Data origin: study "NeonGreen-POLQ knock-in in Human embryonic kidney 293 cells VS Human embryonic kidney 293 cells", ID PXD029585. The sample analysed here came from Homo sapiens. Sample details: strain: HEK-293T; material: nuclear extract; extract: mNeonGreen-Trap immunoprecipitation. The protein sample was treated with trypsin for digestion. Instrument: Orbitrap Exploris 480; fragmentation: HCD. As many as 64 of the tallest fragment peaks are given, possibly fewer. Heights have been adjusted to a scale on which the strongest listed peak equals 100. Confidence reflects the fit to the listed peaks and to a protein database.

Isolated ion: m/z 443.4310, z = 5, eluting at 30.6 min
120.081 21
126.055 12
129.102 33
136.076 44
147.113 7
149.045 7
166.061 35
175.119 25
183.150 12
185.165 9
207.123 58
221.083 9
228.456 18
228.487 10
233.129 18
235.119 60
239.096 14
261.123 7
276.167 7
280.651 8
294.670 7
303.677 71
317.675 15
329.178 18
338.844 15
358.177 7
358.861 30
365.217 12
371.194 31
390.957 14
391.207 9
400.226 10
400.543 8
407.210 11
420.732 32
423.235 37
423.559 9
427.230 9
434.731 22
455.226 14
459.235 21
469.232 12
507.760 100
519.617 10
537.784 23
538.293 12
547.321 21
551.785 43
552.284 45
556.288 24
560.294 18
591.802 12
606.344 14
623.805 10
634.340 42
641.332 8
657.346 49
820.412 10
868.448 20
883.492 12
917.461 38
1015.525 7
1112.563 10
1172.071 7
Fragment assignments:
175.119 y_1
276.167 y_2
423.235 y_3
560.294 y_4
280.651 y_4++
657.346 y_5
329.178 y_5++
820.412 y_6
917.461 y_7
459.235 y_7++
507.760 y_8++
338.844 y_8+++
556.288 y_9++
371.194 y_9+++
400.226 b_4
634.340 b_6
317.675 b_6++
868.448 b_8
434.731 b_8++
551.785 b_10++
400.543 b_11+++
591.802 b_11-NH3++
606.344 a_6
207.123 internal PH-CO
233.129 internal PY-CO
235.119 internal PH
261.123 internal PY
358.177 internal PPY
455.226 internal PPPY
469.232 internal PHPH
552.284 internal PPPYP
120.081 imm. F
136.076 imm. Y
Potential peptides:
- GSRVPHPHPHPPPYPHFTR: 0.99
Formula: C103H145N33O23; Precursor mass error: -0.2 ppm; Intensity explained: 64%; Cleavages seen: 12 of 18; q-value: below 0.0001; Protein: Scaffold attachment factor B2 (SAFB2, Q14151); Protein positions: 933-951; Precursor neutral mass: 2212.119 Da; Order not fixed by the main ion series: G1-V4, P5-H6, P7-H8, P9-H10